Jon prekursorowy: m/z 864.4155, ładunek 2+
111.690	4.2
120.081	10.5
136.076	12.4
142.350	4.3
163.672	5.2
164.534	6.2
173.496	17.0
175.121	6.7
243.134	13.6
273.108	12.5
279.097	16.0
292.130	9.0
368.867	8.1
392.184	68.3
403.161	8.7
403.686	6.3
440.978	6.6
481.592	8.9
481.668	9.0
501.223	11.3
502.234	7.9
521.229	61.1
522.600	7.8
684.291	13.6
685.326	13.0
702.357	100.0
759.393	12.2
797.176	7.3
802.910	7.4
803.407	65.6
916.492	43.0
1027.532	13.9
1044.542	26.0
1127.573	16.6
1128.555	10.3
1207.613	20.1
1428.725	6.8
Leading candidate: [+27.9949]-SYIEYQLTPTNTNR [85%]
Chemical formula: C75H114N20O27; Monoisotopic mass: 1726.8162 Da; Intensity explained: 71%; Bonds covered: 8 of 13; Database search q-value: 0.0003; Source protein: Sorting nexin-9 (SNX9, Q9Y5X1); Protein's organism: Homo sapiens; Stretches of unproven order: S1-Y2, P9-N13
Annotation: 175.121 is y1 +R; 702.357 is y6; 803.407 is y7 +T; 916.492 is y8 +L; 1044.542 is y9 +Q; 1207.613 is y10 +Y; 279.097 is b2 +[+27.9949]-SY; 392.184 is b3 +I; 521.229 is b4 +E; 684.291 is b5 +Y; 685.326 is y6-NH3; 1027.532 is y9-NH3; 243.134 is internal IE; 292.130 is internal YQ; 136.076 is imm(Y)

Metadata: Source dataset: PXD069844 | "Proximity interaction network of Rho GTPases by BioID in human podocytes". The biological material was derived from Homo sapiens. Experimental condition: material: immortalized podocytes, streptavidin pulldown; treatment: BioID bait Rac1; genotype: nucleotide-free mutant. enzyme=trypsin. Acquisition was done on Orbitrap Fusion.